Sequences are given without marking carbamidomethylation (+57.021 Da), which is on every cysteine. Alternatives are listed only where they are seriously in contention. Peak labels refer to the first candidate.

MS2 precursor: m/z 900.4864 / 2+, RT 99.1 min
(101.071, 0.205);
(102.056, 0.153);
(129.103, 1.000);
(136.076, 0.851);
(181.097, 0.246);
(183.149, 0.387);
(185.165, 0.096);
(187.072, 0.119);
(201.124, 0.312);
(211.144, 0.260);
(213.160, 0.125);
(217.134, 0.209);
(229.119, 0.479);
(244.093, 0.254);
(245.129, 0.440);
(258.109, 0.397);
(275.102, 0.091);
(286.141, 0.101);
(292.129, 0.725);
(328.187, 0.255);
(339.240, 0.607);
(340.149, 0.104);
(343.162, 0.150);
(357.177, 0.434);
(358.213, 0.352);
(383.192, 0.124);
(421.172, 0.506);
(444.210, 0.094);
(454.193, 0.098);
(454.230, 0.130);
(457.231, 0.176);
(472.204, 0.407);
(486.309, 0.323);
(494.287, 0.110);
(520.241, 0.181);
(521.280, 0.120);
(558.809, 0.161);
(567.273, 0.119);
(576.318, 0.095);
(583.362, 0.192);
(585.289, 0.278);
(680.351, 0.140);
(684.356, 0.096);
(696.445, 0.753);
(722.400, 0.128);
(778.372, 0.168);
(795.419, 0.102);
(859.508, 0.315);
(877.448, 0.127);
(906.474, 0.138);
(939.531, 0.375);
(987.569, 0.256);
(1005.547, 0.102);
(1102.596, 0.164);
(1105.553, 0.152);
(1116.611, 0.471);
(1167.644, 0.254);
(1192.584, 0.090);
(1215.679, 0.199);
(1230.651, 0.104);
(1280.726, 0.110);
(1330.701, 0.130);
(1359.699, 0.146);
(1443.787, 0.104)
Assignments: y7 = 859.508; y8 = 987.569; y8(2+) = 494.287; y9 = 1116.611; y9(2+) = 558.809; y10 = 1215.679; y12 = 1443.787; y12(2+) = 722.400; b2 = 229.119; b3 = 357.177; b4 = 472.204; b5 = 585.289; b6 = 684.356; y3-H2O = 339.240; b3-NH3 = 340.149; b4-H2O = 454.193; b5-H2O = 567.273; a1 = 102.056; a2 = 201.124; int(DIV) = 328.187; int(VQD) = 343.162; Q immonium = 101.071; Y immonium = 136.076
Top hit: EVQDIVEKYPLEIKP
Certainty: good, 90%
Precursor mass error: -7.5 ppm | Matched intensity: 39% | Protein match: Rab5 GDP/GTP exchange factor (RABGEF1, Q9UJ41) | Residues: 448-462 | Organism: Homo sapiens

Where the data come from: Sample: Homo sapiens. Swab saliva lysed in SDC buffer, digested with trypsin/LysC, cleaned on SDB-RPS StageTips; optional basic reversed-phase fractionation into 8 fractions; 100-min gradient, EASY-nLC 1000, Q Exactive HF. Recorded for this sample: material: saliva; clinical group: healthy; fraction: 1. The fragmentation method was HCD.